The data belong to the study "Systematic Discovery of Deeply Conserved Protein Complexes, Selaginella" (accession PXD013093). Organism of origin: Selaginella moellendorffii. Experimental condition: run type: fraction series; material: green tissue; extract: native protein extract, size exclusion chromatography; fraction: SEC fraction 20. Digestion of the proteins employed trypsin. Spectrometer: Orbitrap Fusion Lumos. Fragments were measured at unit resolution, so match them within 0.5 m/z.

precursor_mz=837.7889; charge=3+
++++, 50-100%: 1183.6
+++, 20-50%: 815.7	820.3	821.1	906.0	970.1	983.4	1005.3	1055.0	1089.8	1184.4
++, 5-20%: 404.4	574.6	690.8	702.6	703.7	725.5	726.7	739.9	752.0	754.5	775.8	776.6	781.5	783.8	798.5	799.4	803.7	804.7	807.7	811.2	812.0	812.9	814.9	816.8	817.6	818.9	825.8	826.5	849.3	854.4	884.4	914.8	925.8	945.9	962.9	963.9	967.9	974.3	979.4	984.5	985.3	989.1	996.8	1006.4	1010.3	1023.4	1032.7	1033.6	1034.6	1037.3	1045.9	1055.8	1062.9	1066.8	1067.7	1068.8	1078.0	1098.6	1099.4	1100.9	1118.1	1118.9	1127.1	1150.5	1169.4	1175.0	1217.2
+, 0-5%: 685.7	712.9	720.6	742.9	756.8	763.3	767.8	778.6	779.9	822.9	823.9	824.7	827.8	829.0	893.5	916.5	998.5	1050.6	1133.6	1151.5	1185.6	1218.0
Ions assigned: b22^2+ at 1183.6, b18^2+ at 1005.3, b19^2+ at 1055.0, y8 at 815.7, y7 at 702.6, b20^2+ at 1098.6, y9 at 962.9, b14^2+ at 775.8, b15^2+ at 849.3, y10 at 1033.6, y6 at 574.6, y21^2+ at 1150.5, y9 iso1 at 963.9, y15^2+ at 812.9, y18^2+ at 979.4, b13^2+ at 739.9, y10 iso1 at 1034.6, y4 at 404.4, y20^2+ at 1100.9, b7 at 725.5, y7 iso1 at 703.7
Match: VLVQDGIYDKFAEAFIQAVSGLK [99%]
PTMs: none; Formula: C117H183N27O34; Calculated monoisotopic mass: 2510.3421 Da; Precursor mass error: +1.1 ppm; Share of listed intensity explained: 34%; Measured neutral mass: 2510.345 Da; Stretches of unproven order: V1-L2, Q4-D5, G6-I7, D9-E13, G21-L22